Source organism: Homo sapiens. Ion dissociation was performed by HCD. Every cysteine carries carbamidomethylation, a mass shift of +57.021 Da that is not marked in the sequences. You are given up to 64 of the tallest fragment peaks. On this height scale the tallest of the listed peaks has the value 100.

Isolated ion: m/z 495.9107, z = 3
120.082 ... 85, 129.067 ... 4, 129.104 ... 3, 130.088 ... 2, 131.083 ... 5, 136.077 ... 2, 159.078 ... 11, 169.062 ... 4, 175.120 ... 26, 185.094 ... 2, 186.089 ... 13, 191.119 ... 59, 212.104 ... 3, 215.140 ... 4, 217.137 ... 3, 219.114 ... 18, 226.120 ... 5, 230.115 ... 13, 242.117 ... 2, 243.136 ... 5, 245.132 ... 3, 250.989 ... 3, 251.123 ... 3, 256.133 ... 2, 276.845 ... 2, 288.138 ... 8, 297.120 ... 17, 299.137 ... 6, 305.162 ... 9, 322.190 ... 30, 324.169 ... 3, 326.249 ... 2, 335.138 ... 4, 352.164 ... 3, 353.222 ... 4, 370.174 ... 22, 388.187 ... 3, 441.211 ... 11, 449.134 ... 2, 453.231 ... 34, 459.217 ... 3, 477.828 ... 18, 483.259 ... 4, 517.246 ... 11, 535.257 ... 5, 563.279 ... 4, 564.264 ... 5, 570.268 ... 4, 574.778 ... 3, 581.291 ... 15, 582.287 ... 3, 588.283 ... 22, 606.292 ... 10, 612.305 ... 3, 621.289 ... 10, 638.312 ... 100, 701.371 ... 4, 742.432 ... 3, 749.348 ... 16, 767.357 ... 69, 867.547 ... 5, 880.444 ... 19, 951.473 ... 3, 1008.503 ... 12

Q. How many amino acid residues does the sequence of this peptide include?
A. The peptide has 14 residues.

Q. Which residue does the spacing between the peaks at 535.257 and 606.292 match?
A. A residue mass of 71.037, that of alanine (A), matches the observed gap of 71.035.

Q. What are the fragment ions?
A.
- 175.120: y1 +R
- 322.190: y2 +F
- 453.231: y3 +M
- 581.291: y4 +Q
- 638.312: y5 +G
- 767.357: y6 +E
- 880.444: y7 +L
- 951.473: y8 +A
- 1008.503: y9 +G
- 219.114: b2 +AF
- 535.257: b6
- 606.292: b7 +A
- 305.162: y2-NH3
- 563.279: y4-H2O
- 564.264: y4-NH3
- 621.289: y5-NH3
- 749.348: y6-H2O
- 582.287: y11-NH3 2+
- 288.138: b3-H2O
- 517.246: b6-H2O
- 588.283: b7-H2O
- 701.371: b8-H2O
- 191.119: a2
- 129.067: internal GA
- 131.083: internal SA-CO
- 159.078: internal SA
- 186.089: internal GQ
- 212.104: internal ATG-H2O
- 215.140: internal LE-CO
- 230.115: internal ATG
- 243.136: internal LE
- 120.082: imm. F

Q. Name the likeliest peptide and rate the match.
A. {"AFSATGALEGQMFR": "99%"}

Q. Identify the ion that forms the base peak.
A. Assignment for m/z 638.312: y5, i.e. the last 5 residues (GQMFR), charge 1+.

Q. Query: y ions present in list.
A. y1, y2, y3, y4, y5, y6, y7, y8 and y9.